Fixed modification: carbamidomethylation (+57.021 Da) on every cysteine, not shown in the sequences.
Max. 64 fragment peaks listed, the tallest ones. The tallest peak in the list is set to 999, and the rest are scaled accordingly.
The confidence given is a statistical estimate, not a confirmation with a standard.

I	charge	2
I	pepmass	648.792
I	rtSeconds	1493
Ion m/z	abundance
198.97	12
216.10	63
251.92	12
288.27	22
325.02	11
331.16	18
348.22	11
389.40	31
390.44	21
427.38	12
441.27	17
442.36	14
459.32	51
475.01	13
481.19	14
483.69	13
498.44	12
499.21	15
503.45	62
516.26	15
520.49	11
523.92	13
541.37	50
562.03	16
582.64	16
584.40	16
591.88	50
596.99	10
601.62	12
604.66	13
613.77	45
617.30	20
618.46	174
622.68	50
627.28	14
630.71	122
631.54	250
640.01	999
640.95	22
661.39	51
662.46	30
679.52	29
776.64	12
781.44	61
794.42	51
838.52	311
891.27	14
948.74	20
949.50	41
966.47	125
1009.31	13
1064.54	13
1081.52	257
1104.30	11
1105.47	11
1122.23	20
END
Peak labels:
ion	m/z
b2	216.10
y2	288.27
y3	389.40
b4	459.32
y4	503.45
y9++	541.37
y10++	591.88
y5	618.46
prec-H2O++	640.01
b6-H2O	661.39
b6	679.52
y6	781.44
b7	794.42
y7	838.52
y8-NH3	949.50
y8	966.47
y9	1081.52
Top hit: NTDQGYDNTLR
Posterior probability: 99%
Modified residues: none
Chemical formula: C52H81N17O22
Calculated monoisotopic mass: 1295.5742 Da
Explained intensity: 71%
Cleavages seen: 9 of 10
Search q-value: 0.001
Protein's organism: Rhizobium johnstonii
Order not fixed by the main ion series: L10-R11

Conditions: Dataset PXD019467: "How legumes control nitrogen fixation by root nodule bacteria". Organism: Rhizobium johnstonii 3841. Sample conditions: strain: 3841; material: bacterial cells (nodule bacteroids mixed with free-living cells); mix: unlabelled pea nodule bacteroids vs 15N-labelled free-living cells (AMS with succinate). Enzyme: trypsin. Fragment spectra were generated by CID and measured on LTQ Orbitrap. Expect fragment mass errors of up to 0.5 m/z.